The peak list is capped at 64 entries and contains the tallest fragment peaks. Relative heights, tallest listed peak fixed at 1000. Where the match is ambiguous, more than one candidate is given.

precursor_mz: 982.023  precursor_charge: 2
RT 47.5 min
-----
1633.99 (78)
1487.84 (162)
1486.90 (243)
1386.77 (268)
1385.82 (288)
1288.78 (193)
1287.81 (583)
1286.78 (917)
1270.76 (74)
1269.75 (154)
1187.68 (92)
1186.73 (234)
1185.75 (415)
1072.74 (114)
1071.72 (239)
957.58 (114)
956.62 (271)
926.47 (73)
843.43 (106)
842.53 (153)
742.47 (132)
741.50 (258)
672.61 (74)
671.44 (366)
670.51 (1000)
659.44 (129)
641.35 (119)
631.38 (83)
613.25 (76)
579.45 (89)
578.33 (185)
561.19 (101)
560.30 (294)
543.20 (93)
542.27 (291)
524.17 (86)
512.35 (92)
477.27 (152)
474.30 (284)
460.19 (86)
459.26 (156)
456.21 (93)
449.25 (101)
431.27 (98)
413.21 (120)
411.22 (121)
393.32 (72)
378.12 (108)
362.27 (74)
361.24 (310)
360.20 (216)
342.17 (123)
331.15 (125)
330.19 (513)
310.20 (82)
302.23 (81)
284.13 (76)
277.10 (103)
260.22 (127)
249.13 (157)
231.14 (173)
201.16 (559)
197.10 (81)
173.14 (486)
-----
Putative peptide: TVEFTVTNDNTAPVLTLK (99%)
Elemental formula: C87H143N21O30 | Theoretical neutral mass: 1962.0310 Da | Cleavages seen: 14 of 17 | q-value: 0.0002 | Observed mass: 1962.031 Da | Residues the ladder does not order: T1-V2, P13-V14, L17-K18
Peak assignments:
260.22  y2
361.24  y3
474.30  y4
670.51  y6
741.50  y7
842.53  y8
956.62  y9
1071.72  y10
1185.75  y11
1286.78  y12
1385.82  y13
1486.90  y14
1633.99  y15
201.16  b2
330.19  b3
477.27  b4
578.33  b5
1269.75  y12-17
459.26  b4-18
560.30  b5-18
659.44  b6-18
173.14  a2
302.23  a3
449.25  a4
362.27  y3 isotope
561.19  b5-18 isotope
579.45  b5 isotope
671.44  y6 isotope
742.47  y7 isotope
843.43  y8 isotope
957.58  y9 isotope
1072.74  y10 isotope
1186.73  y11 isotope
1270.76  y12-17 isotope
1287.81  y12 isotope
1386.77  y13 isotope
1487.84  y14 isotope

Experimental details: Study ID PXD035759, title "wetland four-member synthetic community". A four-species synthetic wetland community (cellulolytic fermenter, sulfate reducer, hydrogenotrophic and acetoclastic methanogens) was grown on cellulose for 7 days, with or without daily sulfate addition, to study cross-feeding and the response to sulfate intrusion. Conditions of this sample: organism: Ruminiclostridium cellulolyticum + Desulfovibrio vulgaris + Methanospirillum hungatei + Methanosaeta concilii; strain: H10 + Hildenborough + JF-1 + GP6; material: cells (quad-culture cell pellet); medium: modified VM medium with 10 g/L cellulose. Protein digestion was performed with trypsin. Mass spectrometer: LTQ Orbitrap Elite. Fragmentation method: HCD. The fragment scans are low resolution (about ±0.5 m/z).